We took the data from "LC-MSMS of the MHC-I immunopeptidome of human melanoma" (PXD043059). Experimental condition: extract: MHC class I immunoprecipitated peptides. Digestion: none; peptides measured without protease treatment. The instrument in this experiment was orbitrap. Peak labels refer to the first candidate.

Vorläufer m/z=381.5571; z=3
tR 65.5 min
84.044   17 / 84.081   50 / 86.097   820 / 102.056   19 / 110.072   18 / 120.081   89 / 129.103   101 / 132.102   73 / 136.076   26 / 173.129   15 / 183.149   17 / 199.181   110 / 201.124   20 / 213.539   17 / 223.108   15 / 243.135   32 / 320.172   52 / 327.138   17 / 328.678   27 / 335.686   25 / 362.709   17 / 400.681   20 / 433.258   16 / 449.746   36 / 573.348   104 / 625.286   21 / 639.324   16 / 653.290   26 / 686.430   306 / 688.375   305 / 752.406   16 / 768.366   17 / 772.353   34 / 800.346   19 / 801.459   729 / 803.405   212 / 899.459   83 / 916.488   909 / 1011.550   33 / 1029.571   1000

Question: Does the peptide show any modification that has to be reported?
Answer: Modifications to report: none.

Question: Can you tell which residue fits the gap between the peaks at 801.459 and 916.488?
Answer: Between the peaks lies a gap of 115.029, matching aspartate (D), for which the residue mass is 115.027.

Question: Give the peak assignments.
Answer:
  132.102 y1
  686.430 y5
  801.459 y6
  916.488 y7
  1029.571 y8
  1011.550 b8
  243.135 y2-H2O
  899.459 y7-NH3
  449.746 y7-H2O²⁺
  752.406 b6-NH3
  199.181 a2
  84.044 immonium E-H2O
  86.097 immonium L/I
  102.056 immonium E

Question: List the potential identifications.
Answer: LLDDRRLEL, 0.99

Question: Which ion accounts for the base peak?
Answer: Peak at m/z 1029.571, assigned y8: the last 8 residues (LDDRRLEL), charge 1+.

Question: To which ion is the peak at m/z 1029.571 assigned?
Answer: It is y8 at m/z 1029.571: the last 8 residues (LDDRRLEL), charge 1+.